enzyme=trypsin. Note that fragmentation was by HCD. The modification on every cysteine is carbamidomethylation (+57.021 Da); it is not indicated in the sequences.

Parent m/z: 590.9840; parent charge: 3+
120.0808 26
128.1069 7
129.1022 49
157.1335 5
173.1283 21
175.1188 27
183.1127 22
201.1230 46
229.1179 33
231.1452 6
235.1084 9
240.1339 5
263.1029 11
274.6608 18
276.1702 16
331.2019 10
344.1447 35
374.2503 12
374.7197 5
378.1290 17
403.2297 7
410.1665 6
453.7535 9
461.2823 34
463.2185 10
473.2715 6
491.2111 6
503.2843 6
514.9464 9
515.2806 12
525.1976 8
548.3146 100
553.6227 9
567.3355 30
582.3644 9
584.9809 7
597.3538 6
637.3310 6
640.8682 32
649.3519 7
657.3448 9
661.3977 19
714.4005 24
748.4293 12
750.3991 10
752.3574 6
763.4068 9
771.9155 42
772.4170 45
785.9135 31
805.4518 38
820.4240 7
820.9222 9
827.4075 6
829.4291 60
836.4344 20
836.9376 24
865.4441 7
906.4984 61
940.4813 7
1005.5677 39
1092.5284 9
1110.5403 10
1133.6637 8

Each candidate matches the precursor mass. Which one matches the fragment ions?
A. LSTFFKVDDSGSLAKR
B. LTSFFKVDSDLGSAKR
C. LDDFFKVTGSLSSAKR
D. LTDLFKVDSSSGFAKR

C, i.e. LDDFFKVTGSLSSAKR. Matched b and y ions stand at 5 for A, 5 for B, 27 for C and 3 for D.

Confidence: 99%
Matched peaks:
120.0808	F immonium
175.1188	y1
201.1230	a2
229.1179	b2
231.1452	y4^2
235.1084	int DF-CO
263.1029	int DF
274.6608	y5^2
276.1702	int FK
331.2019	y6^2
344.1447	b3
374.2503	y3
374.7197	y7^2
378.1290	int DDF
403.2297	y8^2
453.7535	y9^2
461.2823	y4
463.2185	a4
491.2111	b4
503.2843	y10^2
514.9464	y14^3
515.2806	y14^3 iso1
525.1976	int DDFF
548.3146	y5
567.3355	y11^2
584.9809	parent-H2O^3
640.8682	y12^2
661.3977	y6
714.4005	y13^2
748.4293	y7
763.4068	y14-NH3^2
771.9155	y14^2
772.4170	y14^2 iso1
805.4518	y8
820.4240	y15-H2O^2
820.9222	y15-NH3^2
829.4291	y15^2
865.4441	b7
906.4984	y9
1005.5677	y10
1092.5284	b10-H2O
1110.5403	b10
1133.6637	y11